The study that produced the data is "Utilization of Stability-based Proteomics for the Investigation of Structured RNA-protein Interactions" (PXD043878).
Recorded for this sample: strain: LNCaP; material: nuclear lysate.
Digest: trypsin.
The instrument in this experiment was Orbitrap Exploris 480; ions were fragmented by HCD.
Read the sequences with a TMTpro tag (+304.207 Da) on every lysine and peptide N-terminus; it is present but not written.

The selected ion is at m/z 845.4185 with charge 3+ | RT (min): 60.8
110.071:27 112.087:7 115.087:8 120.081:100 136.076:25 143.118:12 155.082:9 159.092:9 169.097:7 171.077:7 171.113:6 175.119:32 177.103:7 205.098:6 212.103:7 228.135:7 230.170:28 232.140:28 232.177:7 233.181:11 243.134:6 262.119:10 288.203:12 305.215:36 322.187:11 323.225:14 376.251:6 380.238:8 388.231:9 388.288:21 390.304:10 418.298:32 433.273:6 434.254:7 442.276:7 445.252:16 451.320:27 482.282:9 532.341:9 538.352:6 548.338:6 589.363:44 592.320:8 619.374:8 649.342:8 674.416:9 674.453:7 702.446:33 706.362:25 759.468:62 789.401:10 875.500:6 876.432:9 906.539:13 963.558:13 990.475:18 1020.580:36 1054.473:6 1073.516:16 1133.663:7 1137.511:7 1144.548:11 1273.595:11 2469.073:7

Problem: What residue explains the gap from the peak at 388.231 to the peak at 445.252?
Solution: The gap comes to 57.021. The residue that fits is glycine (G), residue mass 57.021.

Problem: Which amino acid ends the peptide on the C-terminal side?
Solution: Arginine, R.

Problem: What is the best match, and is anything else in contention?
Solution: IGGGIGFGGLEAM[+15.9949]NSM[+15.9949]GGFGGVGR [99%]

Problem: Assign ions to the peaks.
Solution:
ion	m/z
y1	175.119
y2	232.140
y4	388.231
y5	445.252
y6	592.320
y7	649.342
y8	706.362
y11	1054.473
b1	418.298
b3	532.341
b4	589.363
b5	702.446
b6	759.468
b7	906.539
b8	963.558
b9	1020.580
b10	1133.663
y9-64	789.401
y10-64	876.432
y11-64	990.475
y12-64	1137.511
a1	390.304
a5	674.453
int. GI-28	143.118
int. GI	171.113
int. GF-28	177.103
int. GF	205.098
int. GGI	228.135
int. LE	243.134
int. GFG	262.119
immonium R-17	112.087
immonium F	120.081
tag ion	305.215

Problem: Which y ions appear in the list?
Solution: y1, y2, y4, y5, y6, y7, y8 and y11.

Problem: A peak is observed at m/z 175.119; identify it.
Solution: Peak at m/z 175.119, assigned y1: the last residue (R), charge 1+.

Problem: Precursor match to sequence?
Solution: Using the theoretical m/z of 845.4199, one obtains an error of -1.6 ppm.